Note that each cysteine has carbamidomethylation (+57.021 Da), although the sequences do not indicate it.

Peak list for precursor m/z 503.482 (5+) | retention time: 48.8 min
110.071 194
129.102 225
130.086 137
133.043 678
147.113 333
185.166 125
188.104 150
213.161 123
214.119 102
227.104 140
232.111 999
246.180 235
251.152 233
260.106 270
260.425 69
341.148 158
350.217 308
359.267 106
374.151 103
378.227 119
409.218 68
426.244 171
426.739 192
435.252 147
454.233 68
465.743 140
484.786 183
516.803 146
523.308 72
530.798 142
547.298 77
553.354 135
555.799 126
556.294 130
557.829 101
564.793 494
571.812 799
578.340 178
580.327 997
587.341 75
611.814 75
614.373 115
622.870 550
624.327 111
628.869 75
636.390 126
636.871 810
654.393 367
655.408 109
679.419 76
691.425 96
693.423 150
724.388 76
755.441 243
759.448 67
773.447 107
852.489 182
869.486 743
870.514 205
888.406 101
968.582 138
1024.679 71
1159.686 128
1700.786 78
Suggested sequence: VLHLDLKPENILCVNTTGHLVK
Match confidence: very high
Mods: only the fixed ones; Formula: C112H189N31O32S; Monoisotopic mass: 2512.3836 Da; Matched intensity: 77%
Peak labels: [(147.113, "y1"), (246.180, "y2"), (359.267, "y3"), (553.354, "y5"), (654.393, "y6"), (755.441, "y7"), (378.227, "y7 2+"), (869.486, "y8"), (435.252, "y8 2+"), (484.786, "y9 2+"), (564.793, "y10 2+"), (213.161, "b2"), (350.217, "b3"), (578.340, "b5"), (691.425, "b6"), (523.308, "b9 2+"), (580.327, "b10 2+"), (636.871, "b11 2+"), (693.423, "b12 2+"), (129.102, "y1-H2O"), (130.086, "y1-NH3"), (636.390, "y6-H2O"), (426.244, "y8-H2O 2+"), (426.739, "y8-NH3 2+"), (555.799, "y10-H2O 2+"), (571.812, "b10-NH3 2+"), (185.166, "a2"), (214.119, "int. VN"), (227.104, "int. PE"), (232.111, "int. CV-CO"), (251.152, "int. LH"), (260.106, "int. CV"), (341.148, "int. PEN"), (374.151, "int. CVN"), (409.218, "int. TGHL"), (454.233, "int. PENI"), (110.071, "imm. H"), (133.043, "imm. C(cam)")]

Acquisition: Sample source (organism): Homo sapiens. The peptides result from digestion with trypsin. These are HCD spectra.